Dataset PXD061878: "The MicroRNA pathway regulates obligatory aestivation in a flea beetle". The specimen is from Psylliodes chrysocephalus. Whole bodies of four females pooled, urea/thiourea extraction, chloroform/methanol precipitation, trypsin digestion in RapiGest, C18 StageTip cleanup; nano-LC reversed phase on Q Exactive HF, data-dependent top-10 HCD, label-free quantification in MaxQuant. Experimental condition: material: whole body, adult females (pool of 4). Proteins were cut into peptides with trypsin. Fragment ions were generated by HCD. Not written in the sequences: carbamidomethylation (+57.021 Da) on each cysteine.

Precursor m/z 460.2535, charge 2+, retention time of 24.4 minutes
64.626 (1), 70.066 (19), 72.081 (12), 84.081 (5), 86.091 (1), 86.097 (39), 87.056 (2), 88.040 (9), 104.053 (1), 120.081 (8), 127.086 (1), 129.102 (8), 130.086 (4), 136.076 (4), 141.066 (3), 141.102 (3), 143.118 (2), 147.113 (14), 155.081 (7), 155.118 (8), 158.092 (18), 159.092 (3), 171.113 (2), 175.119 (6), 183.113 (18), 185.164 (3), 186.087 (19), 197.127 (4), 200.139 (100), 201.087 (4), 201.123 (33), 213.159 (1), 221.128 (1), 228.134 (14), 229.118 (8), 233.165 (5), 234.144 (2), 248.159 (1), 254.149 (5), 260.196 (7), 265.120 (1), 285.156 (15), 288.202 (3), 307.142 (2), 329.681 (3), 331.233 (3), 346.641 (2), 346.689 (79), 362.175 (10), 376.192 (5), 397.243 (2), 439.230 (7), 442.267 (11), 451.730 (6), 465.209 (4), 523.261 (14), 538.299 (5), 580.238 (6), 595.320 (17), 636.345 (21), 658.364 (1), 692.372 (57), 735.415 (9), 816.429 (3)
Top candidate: NLPGVYTR
Confidence: 95%
Modified residues: none
Molecular formula: C41H66N12O12
Calculated mass: 918.4923 Da
Precursor mass error: +0.1 ppm
Backbone bonds with an ion: 5 of 7
Neutral mass: 918.492 Da
Peak labels:
mz,ion
70.066,imm(P)
72.081,imm(V)
86.097,imm(L/I)
87.056,a1
127.086,int(PG-CO)
136.076,imm(Y)
155.081,int(PG)
158.092,y1-NH3
175.119,y1
200.139,a2
228.134,b2
254.149,int(PGV)
265.120,int(YT)
346.689,y6^2+
439.230,y3
538.299,y4
595.320,y5
692.372,y6